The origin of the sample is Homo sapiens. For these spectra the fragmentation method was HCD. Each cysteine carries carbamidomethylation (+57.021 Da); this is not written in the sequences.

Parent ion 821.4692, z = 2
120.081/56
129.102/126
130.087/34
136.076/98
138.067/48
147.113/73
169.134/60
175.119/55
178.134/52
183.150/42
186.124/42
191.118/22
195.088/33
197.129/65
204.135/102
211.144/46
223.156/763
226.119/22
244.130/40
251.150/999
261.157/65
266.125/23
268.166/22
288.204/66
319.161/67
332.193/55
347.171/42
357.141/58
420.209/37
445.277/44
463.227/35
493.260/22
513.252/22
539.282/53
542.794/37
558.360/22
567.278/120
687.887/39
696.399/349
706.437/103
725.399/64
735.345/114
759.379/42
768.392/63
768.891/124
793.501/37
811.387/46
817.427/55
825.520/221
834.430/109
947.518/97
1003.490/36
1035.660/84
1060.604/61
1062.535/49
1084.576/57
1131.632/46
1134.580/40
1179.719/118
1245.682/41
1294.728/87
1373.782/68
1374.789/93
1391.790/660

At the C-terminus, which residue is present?
Lysine, K.

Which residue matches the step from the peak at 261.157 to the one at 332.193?
Observed 71.036, residue mass 71.037, matched to alanine (A).

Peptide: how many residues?
It has 16 residues.

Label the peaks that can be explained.
  129.102 y1-H2O
  130.087 y1-NH3
  147.113 y1
  183.150 internal LP-CO
  211.144 internal LP
  223.156 a2
  244.130 y2-NH3
  251.150 b2
  261.157 y2
  268.166 internal PAV
  332.193 y3
  357.141 internal PN[Deamidated]GS
  445.277 y4
  463.227 b4
  493.260 b10++
  542.794 b11++
  558.360 y5
  567.278 internal PN[Deamidated]GSPI
  687.887 y14-NH3++
  696.399 y14++
  817.427 b8
  825.520 y8
  1035.660 y10
  1084.576 b11
  1179.719 y12
  1294.728 y13
  1373.782 y14-H2O
  1374.789 y14-H2O isotope
  1391.790 y14

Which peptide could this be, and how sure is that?
HLPN[Deamidated]GSPIPAVLLANK
Confidence in the match: secure

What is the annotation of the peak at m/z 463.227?
The ion observed at m/z 463.227 is b4. It represents the first 4 residues (HLPN), charge 1+.